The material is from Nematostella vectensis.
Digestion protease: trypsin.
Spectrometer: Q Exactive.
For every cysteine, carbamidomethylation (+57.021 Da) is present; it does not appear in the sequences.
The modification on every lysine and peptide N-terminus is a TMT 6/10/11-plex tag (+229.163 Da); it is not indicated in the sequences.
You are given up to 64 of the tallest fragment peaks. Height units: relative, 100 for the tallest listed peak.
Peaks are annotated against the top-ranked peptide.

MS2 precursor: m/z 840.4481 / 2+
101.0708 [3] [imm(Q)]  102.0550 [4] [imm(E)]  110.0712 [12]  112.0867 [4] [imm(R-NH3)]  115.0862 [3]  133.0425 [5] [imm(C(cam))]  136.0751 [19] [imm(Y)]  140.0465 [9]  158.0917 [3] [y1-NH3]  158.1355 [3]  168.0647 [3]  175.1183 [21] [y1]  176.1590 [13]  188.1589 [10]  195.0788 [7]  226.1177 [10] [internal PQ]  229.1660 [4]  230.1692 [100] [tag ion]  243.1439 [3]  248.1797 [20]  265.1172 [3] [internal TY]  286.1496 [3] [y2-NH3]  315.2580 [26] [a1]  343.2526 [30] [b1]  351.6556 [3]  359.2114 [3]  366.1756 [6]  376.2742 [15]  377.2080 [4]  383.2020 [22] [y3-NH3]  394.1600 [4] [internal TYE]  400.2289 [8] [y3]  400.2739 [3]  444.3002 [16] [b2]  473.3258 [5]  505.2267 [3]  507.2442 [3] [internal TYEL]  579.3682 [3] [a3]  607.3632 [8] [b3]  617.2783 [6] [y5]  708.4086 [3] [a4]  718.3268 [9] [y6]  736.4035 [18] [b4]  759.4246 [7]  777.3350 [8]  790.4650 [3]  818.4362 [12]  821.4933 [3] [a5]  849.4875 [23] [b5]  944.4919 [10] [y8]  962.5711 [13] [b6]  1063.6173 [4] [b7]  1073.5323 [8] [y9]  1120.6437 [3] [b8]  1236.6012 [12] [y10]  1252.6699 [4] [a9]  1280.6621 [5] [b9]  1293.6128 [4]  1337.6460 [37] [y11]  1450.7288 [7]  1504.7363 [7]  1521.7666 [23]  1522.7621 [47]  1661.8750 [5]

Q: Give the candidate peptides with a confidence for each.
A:
  ITYELITGCPQR (prob. 0.99)

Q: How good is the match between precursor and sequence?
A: Calculated m/z: 840.4530; error: -5.9 ppm.

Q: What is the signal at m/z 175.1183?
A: The annotation at m/z 175.1183 is y1, which stands for the last residue (R), charge 1+.